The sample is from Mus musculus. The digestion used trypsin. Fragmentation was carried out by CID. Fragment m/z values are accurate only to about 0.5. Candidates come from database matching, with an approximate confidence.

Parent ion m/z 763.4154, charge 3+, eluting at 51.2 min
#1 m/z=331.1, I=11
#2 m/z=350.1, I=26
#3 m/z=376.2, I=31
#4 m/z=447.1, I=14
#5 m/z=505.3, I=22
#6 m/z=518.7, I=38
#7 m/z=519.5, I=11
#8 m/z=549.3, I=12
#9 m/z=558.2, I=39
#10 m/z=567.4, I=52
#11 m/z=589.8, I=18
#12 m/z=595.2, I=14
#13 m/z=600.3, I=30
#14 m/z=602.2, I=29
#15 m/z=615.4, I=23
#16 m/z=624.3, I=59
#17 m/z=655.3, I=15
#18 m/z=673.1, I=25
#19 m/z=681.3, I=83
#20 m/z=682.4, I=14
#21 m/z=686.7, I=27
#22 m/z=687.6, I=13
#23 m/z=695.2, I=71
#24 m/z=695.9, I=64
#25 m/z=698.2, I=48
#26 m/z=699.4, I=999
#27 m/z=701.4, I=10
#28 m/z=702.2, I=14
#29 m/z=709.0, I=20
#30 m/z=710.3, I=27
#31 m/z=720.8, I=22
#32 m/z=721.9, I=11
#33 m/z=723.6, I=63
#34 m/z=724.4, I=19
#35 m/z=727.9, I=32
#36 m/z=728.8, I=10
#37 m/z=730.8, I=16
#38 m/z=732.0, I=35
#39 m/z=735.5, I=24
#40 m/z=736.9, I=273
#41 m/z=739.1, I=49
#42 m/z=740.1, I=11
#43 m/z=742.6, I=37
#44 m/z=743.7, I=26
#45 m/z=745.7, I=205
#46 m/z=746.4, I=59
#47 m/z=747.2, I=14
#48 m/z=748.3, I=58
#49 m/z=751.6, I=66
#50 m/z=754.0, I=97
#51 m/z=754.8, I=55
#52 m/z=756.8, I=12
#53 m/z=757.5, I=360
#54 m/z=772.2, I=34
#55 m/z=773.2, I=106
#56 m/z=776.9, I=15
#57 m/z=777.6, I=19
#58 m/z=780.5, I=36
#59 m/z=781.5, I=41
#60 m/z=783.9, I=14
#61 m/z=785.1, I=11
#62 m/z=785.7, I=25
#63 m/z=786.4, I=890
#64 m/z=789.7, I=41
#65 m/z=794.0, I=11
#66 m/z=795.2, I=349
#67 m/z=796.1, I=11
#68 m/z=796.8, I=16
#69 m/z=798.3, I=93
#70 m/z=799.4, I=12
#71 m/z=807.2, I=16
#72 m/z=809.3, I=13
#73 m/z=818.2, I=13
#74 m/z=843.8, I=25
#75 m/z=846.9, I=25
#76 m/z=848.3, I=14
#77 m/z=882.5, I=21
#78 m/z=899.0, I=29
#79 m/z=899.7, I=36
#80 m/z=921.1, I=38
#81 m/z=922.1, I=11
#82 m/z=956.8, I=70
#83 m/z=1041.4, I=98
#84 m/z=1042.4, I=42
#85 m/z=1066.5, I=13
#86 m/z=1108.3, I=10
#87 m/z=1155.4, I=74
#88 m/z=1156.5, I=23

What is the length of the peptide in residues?
It has 16 residues.

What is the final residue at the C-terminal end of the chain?
The residue is lysine (K).

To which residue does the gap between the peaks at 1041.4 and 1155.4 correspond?
The observed gap, 114.0, agrees with the residue mass of asparagine (N), 114.0.

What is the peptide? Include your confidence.
(tmt)-SIAVYYDNPHTVPPEK(tmt) (almost certain)

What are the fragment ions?
699.4: y4, 786.4: b12-H2O 2+, 757.5: prec-H2O 3+, 795.2: b12 2+, 736.9: b11-H2O 2+, 745.7: b11 2+, 1041.4: b7, 798.3: y5, 681.3: y4-H2O, 1155.4: b8, 624.3: y9 2+, 567.4: y8 2+, 1042.4: b7 isotope, 376.2: y1, 600.3: b4, 602.2: y3, 843.8: b13 2+, 1156.5: b8 isotope, 505.3: y2, 682.4: y4-H2O isotope, 799.4: y5 isotope

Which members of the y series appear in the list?
y1, y2, y3, y4, y5, y8 and y9.

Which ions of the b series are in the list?
b4, b7, b8, b11, b12 and b13.

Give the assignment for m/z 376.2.
What appears at m/z 376.2 is y1, namely the last residue (K), charge 1+.